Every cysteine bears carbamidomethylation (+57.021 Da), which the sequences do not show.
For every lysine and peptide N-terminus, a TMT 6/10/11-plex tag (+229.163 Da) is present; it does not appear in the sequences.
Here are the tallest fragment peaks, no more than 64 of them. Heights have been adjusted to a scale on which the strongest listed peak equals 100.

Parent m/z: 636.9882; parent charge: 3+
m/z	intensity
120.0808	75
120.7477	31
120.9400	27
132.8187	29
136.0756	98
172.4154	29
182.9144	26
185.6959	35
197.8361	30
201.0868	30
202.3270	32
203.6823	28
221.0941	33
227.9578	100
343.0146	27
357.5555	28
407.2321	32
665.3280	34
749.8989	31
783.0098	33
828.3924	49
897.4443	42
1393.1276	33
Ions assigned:
imm. F: 120.0808
imm. Y: 136.0756
b4: 665.3280
b5: 828.3924
y7: 897.4443
Putative peptide: AFGCYLAEDFFIAR (low)
Neutral mass: 1907.943 Da

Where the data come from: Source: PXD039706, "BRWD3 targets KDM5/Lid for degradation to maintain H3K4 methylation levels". This one is from Drosophila melanogaster. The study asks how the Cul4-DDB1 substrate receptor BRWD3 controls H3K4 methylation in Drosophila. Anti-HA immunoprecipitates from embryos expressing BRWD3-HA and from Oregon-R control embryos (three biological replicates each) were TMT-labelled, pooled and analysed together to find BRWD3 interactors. The sample: material: embryos; time: 18-24 h after egg laying; extract: anti-HA immunoprecipitation; mixed conditions: BRWD3-HA IP and Oregon-R control IP, 3 replicates each. Digestion protease: trypsin. MS instrument: Orbitrap Fusion | fragmentation: HCD.